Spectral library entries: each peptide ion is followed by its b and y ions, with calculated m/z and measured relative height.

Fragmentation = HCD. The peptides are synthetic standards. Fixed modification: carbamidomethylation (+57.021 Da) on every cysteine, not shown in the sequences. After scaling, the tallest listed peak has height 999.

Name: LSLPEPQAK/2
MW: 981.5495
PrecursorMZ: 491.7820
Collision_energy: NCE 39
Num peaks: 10
147.113 200 y_1
201.123 243 b_2
218.150 78 y_2
335.182 164 y_6 2+
346.208 38 y_3
443.261 999 y_4
572.304 87 y_5
669.357 355 y_6
782.441 47 y_7
869.473 61 y_8

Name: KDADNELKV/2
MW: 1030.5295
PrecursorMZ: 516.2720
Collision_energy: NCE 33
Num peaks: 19
118.086 134 y_1
244.129 163 b_2
246.181 999 y_2
272.622 7 b_5 2+
315.166 80 b_3
337.143 40 b_6 2+
359.265 237 y_3
393.685 3 b_7 2+
430.193 138 b_4
457.733 37 b_8 2+
488.308 21 y_4
544.236 83 b_5
602.351 76 y_5
673.279 315 b_6
717.378 39 y_6
786.363 485 b_7
788.415 135 y_7
903.442 286 y_8
914.458 45 b_8

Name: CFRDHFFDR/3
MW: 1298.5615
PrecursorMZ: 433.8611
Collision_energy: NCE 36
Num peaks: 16
175.119 999 y_1
219.111 11 y_3 2+
290.146 203 y_2
308.106 32 b_2
358.650 112 b_5 2+
361.174 38 y_5 2+
418.688 37 y_6 2+
437.214 893 y_3
464.207 89 b_3
496.738 53 y_7 2+
570.273 84 y_8 2+
579.234 462 b_4
584.283 649 y_4
716.293 246 b_5
721.342 104 y_5
836.369 49 y_6